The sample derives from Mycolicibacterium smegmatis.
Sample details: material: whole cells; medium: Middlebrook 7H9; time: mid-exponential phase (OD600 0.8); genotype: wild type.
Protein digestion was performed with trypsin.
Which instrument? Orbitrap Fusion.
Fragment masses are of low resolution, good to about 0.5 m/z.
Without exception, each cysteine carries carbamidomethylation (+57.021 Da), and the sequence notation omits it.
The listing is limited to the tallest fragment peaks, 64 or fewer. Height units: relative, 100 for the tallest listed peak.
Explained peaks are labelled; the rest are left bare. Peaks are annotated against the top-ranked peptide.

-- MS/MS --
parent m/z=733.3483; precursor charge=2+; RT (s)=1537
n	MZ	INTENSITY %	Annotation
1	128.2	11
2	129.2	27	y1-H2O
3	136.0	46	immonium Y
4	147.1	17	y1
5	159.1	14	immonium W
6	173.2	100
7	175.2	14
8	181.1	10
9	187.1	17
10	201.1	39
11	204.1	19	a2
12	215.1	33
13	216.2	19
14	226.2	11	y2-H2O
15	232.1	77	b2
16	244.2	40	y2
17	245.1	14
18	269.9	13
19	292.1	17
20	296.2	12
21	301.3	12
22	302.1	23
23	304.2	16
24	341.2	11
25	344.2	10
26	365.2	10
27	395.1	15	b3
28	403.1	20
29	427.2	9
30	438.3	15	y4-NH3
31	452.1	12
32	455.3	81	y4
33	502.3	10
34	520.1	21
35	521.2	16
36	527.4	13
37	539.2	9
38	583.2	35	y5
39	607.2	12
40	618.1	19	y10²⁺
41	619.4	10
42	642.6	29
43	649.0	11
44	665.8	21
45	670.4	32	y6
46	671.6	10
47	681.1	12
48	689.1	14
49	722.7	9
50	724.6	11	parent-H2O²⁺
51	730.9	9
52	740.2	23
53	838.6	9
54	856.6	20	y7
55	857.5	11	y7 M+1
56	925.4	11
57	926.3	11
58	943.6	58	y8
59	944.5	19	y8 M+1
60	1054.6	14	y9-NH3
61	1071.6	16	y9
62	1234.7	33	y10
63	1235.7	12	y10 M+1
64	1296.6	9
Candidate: ACYQSWSKPNPK (near certain)
PTMs: only the fixed ones; Formula: C65H96N18O19S; Taxon: Mycolicibacterium smegmatis; Neutral mass: 1464.682 Da